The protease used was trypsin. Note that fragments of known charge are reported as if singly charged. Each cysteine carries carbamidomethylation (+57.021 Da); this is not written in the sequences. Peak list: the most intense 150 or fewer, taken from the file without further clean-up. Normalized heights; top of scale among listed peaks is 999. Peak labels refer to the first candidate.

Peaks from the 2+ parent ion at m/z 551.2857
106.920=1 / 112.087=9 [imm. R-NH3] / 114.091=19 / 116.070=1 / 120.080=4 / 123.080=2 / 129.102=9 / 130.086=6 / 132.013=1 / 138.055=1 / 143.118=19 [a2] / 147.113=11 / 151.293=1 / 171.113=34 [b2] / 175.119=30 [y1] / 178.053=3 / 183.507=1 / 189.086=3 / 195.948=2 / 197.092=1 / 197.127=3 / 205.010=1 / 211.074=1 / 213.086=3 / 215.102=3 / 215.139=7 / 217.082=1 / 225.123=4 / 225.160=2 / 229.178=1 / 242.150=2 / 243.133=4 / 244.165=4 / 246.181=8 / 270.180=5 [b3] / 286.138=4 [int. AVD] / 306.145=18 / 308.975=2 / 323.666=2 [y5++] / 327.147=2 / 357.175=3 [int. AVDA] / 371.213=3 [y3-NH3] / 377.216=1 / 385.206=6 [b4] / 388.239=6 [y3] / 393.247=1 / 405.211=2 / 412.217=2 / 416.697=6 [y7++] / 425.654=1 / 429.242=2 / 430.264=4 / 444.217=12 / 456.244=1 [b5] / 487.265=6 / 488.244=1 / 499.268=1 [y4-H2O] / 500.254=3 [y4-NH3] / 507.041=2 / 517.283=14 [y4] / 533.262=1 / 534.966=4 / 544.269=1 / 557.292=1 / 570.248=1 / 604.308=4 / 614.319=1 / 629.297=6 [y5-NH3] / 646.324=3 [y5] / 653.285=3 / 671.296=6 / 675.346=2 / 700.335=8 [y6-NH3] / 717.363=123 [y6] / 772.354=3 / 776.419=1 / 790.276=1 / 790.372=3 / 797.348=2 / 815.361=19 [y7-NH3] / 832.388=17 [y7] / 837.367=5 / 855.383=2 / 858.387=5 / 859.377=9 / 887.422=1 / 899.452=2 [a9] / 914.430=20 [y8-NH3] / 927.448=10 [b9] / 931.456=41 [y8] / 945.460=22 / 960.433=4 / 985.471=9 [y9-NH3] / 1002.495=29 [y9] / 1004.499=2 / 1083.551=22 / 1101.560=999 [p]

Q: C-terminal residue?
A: The residue is arginine (R).

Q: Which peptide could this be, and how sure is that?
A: VAVDAEEGRR, 98%